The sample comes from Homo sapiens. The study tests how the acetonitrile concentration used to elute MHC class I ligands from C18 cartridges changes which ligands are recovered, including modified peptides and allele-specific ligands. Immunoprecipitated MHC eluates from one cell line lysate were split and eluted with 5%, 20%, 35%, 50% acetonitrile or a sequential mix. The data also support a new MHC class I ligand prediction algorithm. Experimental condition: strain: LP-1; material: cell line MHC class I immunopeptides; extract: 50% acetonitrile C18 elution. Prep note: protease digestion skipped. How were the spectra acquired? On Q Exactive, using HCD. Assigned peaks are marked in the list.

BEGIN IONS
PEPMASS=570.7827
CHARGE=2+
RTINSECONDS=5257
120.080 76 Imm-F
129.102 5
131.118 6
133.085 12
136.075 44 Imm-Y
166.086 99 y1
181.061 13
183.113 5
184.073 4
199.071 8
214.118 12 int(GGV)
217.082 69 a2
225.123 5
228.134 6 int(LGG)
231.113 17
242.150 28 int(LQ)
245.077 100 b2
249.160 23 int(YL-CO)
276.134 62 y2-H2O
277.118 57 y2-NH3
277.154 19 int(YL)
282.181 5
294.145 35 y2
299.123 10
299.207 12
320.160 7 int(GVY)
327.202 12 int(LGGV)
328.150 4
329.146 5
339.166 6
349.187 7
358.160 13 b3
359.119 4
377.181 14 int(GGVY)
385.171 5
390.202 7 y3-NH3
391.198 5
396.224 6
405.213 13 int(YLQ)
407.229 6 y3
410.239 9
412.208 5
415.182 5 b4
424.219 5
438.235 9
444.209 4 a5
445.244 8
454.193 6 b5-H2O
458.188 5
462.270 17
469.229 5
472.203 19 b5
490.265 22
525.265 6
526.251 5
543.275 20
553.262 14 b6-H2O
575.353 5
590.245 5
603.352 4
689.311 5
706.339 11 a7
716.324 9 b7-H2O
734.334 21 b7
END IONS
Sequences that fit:
1. DELGGVYLQF - confident, 99%
Calculated monoisotopic mass: 1139.5499 Da
Bonds covered: 7 of 9
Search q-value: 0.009
Organism: Homo sapiens
Measured neutral mass: 1139.551 Da